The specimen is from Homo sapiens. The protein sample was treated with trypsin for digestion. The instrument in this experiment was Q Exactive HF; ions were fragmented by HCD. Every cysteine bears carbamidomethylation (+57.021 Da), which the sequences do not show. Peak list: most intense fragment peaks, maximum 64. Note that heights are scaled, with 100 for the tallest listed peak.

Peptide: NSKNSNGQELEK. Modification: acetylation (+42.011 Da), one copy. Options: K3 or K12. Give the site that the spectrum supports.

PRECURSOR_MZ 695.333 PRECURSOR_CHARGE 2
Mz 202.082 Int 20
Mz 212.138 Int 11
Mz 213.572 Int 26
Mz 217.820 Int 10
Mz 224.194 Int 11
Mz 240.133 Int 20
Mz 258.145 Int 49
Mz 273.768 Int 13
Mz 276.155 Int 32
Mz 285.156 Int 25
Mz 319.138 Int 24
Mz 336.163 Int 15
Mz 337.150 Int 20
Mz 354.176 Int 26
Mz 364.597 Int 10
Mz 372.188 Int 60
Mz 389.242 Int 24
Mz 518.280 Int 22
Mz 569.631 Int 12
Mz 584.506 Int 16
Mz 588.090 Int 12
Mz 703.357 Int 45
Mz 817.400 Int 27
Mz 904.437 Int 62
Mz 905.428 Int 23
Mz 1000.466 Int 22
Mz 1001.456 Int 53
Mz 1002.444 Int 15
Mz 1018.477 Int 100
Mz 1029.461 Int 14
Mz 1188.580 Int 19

The peptide is NSK[+42.0106]NSNGQELEK, with the modification on K3. What is seen for b3 at 372.188, y8 at 904.437 and y9 at 1018.477 fits K3 and does not fit K12.

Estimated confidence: 99%
Explained peaks: 276.155: y2 +EK | 389.242: y3 +L | 518.280: y4 +E | 703.357: y6 +GQ | 817.400: y7 +N | 904.437: y8 +S | 1018.477: y9 +N | 1188.580: y10 +K[+42.0106] | 202.082: b2 +NS | 372.188: b3 +K[+42.0106] | 258.145: y2-H2O | 1000.466: y9-H2O | 1001.456: y9-NH3 | 354.176: b3-H2O | 285.156: internal K[+42.0106]N